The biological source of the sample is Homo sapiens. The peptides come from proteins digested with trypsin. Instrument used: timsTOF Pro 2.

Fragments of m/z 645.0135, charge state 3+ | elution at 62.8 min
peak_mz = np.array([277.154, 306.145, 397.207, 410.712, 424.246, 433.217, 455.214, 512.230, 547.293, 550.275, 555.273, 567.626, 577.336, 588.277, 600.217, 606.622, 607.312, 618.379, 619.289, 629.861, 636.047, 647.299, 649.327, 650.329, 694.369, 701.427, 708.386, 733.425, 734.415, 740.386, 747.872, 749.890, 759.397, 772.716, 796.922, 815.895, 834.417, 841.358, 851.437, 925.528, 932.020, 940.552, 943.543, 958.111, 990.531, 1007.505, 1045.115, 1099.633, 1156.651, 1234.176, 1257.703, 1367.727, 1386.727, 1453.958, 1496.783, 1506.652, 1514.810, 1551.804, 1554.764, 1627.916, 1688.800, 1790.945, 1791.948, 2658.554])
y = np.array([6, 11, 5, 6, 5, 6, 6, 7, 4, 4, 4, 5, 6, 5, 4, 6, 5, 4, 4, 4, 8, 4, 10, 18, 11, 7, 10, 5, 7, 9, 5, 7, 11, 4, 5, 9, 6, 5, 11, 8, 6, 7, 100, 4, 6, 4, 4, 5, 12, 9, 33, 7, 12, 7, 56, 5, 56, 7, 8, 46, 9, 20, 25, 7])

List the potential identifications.
AAYLQETGK[Formyl]PLDETLKK
P(correct): 90%

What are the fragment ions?
internal-YL 277.15, b3 306.15, internal-PLDE 455.21, b5 547.29, y5 618.38, b12-18^2+ 649.33, y8-18 925.53, y8 943.54, y9 1099.63, y10 1156.65, y11 1257.70, y12 1386.73, y13-18 1496.78, y13 1514.81, y14 1627.92, y15 1790.95, y15 isotope 1791.95

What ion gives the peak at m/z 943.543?
m/z 943.543 is due to y8, that is, the last 8 residues (PLDETLKK), charge 1+.

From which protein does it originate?
Annexin A1 (ANXA1, P04083), residues 82 to 98.

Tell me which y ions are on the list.
y5, y8, y9, y10, y11, y12, y13, y14 and y15.

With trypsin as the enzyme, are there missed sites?
Yes, 1; the enzyme did not cut after K16.